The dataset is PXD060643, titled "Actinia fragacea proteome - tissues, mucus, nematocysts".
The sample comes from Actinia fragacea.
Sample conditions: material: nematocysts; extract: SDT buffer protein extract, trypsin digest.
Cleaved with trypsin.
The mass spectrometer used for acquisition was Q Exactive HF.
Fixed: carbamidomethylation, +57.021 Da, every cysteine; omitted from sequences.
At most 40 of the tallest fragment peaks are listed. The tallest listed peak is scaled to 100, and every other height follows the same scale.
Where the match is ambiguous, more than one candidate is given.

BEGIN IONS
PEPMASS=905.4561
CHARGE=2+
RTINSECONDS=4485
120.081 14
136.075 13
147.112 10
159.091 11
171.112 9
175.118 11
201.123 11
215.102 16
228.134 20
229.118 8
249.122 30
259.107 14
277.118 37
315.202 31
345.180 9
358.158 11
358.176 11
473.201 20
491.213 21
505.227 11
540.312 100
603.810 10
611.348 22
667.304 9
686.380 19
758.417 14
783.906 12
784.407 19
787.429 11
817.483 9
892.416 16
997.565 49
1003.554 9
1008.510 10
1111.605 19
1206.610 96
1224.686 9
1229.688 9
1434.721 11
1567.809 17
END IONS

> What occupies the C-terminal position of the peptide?
Lysine, K.

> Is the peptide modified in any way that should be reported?
No reportable modification.

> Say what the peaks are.
147.112  y1
315.202  y3
540.312  y6
611.348  y7
758.417  y8
1008.510  y10
1206.610  y12
603.810  y12 2+
1434.721  y14
277.118  b2
491.213  b4
201.123  y2-NH3
259.107  b2-H2O
358.176  b3-H2O
473.201  b4-H2O
249.122  a2
215.102  VD internal
229.118  DL internal
667.304  PTSYFA internal
120.081  F immonium
136.075  Y immonium

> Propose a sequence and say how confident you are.
EFVDLPTSYFAPGAPAK - 99%